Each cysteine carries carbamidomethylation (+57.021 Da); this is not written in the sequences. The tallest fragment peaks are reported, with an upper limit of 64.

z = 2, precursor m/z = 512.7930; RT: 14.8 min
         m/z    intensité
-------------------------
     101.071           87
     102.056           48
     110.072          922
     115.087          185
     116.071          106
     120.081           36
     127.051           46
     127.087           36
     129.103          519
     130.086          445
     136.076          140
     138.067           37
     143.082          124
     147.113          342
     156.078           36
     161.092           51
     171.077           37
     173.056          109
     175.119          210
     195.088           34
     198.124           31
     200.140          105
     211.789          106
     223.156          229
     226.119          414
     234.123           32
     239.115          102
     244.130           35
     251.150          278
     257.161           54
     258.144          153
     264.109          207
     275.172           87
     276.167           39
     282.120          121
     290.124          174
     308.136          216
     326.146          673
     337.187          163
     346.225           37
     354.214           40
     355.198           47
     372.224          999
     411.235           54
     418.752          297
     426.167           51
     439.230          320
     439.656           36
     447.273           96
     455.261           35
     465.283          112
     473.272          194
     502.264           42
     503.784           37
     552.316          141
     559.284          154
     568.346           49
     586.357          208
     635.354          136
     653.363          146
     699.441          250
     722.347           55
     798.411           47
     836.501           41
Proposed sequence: STHILTPQK (99%)
Elemental formula: C45H77N13O14
Monoisotopic mass: 1023.5713 Da
Precursor mass error: +0.1 ppm
Matched intensity: 75%
Bond coverage: 7 of 8
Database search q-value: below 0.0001
From protein: Syntaxin-binding protein 1 (STXBP1, P61764)
Protein's organism: Homo sapiens
Termini: one end was not made by the enzyme
Ion assignments: Q immonium at 101.071, H immonium at 110.072, y1-H2O+ at 129.103, y1-NH3+ at 130.086, y1+ at 147.113, a2+ at 161.092, b2-H2O+ at 171.077, int(PQ-CO) at 198.124, int(HI-CO) at 223.156, int(PQ) at 226.119, int(TH) at 239.115, int(HI) at 251.150, y2-H2O+ at 257.161, y2-NH3+ at 258.144, y2+ at 275.172, b3-H2O+ at 308.136, b3+ at 326.146, y3-H2O+ at 354.214, y3-NH3+ at 355.198, y3+ at 372.224, a4+ at 411.235, y7++ at 418.752, b4+ at 439.230, y4-H2O+ at 455.261, int(THIL) at 465.283, y4+ at 473.272, prec-H2O++ at 503.784, b5+ at 552.316, y5-H2O+ at 568.346, y5+ at 586.357, b6-H2O+ at 635.354, b6+ at 653.363, y6+ at 699.441, y7+ at 836.501

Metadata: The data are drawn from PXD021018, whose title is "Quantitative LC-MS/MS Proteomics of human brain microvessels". The sample originates from Homo sapiens. Label-free quantitative proteomics of microvessels isolated from human brain samples to measure drug-metabolizing enzymes, transporters and other proteins for use in physiologically based pharmacokinetic models. The samples are individual donor brains. Sample conditions: material: brain microvessels; extract: tryptic peptides (FASP). The peptides result from digestion with trypsin. Acquisition: HCD on Q Exactive HF.